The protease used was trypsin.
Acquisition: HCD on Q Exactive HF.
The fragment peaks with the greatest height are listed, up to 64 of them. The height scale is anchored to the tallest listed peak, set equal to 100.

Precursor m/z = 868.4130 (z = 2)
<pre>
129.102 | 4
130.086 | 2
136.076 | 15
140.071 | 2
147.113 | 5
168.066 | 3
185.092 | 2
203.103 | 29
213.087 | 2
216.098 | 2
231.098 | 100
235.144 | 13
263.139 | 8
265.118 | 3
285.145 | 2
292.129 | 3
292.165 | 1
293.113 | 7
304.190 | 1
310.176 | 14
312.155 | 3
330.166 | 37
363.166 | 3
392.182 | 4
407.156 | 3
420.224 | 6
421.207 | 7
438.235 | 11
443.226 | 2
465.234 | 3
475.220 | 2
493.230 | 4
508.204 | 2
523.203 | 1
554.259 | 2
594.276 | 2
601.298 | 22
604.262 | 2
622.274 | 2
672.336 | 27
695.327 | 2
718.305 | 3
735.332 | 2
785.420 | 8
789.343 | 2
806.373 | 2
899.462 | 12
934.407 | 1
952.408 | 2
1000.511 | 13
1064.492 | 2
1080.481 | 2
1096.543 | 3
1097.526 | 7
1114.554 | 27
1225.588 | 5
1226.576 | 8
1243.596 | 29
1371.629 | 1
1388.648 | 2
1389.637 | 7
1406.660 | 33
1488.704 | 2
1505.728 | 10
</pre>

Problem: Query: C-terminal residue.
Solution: That is lysine (K).

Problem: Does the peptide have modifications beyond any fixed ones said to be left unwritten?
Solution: No, there is none to report.

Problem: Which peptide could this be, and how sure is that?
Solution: TEVYENTNIAYQYK
Confidence: 99%

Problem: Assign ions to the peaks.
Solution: y1-H2O (129.10), y1-NH3 (130.09), imm. Y (136.08), y1 (147.11), a2 (203.10), b2-H2O (213.09), int NT (216.10), b2 (231.10), int VY-CO (235.14), int VY (263.14), int YE-CO (265.12), int YQ (292.13), y2-H2O (292.17), int YE (293.11), y2 (310.18), b3-H2O (312.16), b3 (330.17), int AYQ (363.17), int EVY (392.18), int YEN (407.16), y3-H2O (420.22), y3-NH3 (421.21), y3 (438.24), int NTNI (443.23), a4 (465.23), b4-H2O (475.22), b4 (493.23), int YENT (508.20), a5 (594.28), y4 (601.30), b5-H2O (604.26), b5 (622.27), y5 (672.34), y11-NH3++ (695.33), b6-H2O (718.31), y6 (785.42), y7 (899.46), y8 (1000.51), b9 (1064.49), y9-H2O (1096.54), y9-NH3 (1097.53), y9 (1114.55), y10-H2O (1225.59), y10-NH3 (1226.58), y10 (1243.60), y11-H2O (1388.65), y11-NH3 (1389.64), y11 (1406.66), y12-NH3 (1488.70), y12 (1505.73)

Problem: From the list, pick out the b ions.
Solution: b2, b3, b4, b5 and b9.

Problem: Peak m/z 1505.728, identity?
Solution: m/z 1505.728 represents y12, namely the last 12 residues (VYENTNIAYQYK), charge 1+.

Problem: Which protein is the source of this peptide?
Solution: Conjugal transfer protein TrbJ (trbJ, Q7WWX9), residues 45 to 58.